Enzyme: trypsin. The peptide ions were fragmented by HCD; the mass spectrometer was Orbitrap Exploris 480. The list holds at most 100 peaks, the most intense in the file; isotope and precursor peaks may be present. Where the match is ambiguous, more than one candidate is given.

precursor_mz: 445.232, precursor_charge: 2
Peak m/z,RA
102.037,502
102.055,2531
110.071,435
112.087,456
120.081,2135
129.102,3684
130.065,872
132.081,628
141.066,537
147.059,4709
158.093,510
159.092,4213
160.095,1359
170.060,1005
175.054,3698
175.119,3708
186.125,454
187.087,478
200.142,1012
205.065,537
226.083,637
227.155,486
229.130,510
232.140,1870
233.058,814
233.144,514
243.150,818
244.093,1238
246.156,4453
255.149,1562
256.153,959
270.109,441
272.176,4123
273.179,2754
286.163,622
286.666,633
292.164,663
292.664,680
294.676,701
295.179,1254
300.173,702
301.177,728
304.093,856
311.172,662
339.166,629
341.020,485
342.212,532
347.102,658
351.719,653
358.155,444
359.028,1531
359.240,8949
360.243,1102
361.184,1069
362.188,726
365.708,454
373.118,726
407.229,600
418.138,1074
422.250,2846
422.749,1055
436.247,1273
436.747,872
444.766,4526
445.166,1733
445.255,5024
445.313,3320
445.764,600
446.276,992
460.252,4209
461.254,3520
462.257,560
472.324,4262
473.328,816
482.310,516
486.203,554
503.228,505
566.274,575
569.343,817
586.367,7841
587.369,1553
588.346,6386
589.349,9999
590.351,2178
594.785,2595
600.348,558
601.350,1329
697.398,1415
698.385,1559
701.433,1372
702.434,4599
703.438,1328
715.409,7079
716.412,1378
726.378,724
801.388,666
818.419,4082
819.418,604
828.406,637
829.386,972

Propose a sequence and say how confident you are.
ACENIIAR
Certainty: very high, 99%

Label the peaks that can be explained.
y1 175.119, y2 246.156, y3 359.240, y4 472.324, y5 586.367, y6 715.409, y7 818.419, b2 175.054, b3 304.093, b4 418.138, y1-NH3 158.093, y2-NH3 229.130, y3-NH3 342.212, y5-NH3 569.343, y6-H2O 697.398, y6-NH3 698.385, y7-NH3 801.388, a2 147.059, internal CEN 347.102, E immonium 102.055, R-NH3 immonium 112.087, y3 isotope 360.243, y4 isotope 473.328, y5 isotope 587.369, y6 isotope 716.412, y7 isotope 819.418
Looks chimeric with: WLKVEGR (2+, m/z 444.26): y2 232.140, b2 300.173, y3 361.184, y4 460.252, y5 588.346, y6 701.433